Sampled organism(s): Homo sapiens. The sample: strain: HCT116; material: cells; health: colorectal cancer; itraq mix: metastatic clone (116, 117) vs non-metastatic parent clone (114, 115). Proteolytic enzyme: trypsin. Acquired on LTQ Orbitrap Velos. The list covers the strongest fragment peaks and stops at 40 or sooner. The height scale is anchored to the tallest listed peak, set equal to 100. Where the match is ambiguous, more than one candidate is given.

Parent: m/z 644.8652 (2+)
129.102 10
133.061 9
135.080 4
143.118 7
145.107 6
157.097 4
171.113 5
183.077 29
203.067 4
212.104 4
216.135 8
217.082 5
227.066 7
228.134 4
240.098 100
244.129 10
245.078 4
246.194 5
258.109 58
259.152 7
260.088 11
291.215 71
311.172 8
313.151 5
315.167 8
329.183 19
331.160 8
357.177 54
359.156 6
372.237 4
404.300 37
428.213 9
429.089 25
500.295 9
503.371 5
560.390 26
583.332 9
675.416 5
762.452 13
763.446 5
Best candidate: [Acetyl]-ASGVAVSDGVIK[iTRAQ4plex]
Match probability: 99%
Chemical formula: C53[13C]3H97N14[15N]O19
Precursor mass error: +0.2 ppm
Explained intensity: 79%
Source protein: Cofilin-1 (CFL1, P23528)
Taxon: Homo sapiens
Precursor neutral mass: 1287.716 Da
Order not fixed by the main ion series: A1-G3
What each peak is:
240.098,b3-H2O
291.215,y1
258.109,b3
357.177,b4
404.300,y2
183.077,b2-H2O
560.390,y4
329.183,a4
762.452,y6
260.088,internal SDG
244.129,internal SGV
129.102,internal GV-CO
428.213,b5
315.167,internal SGVA
143.118,internal VA-CO
359.156,internal VSDG
675.416,y5
503.371,y3
171.113,internal VA
228.134,internal GVA
203.067,internal SD
157.097,internal GV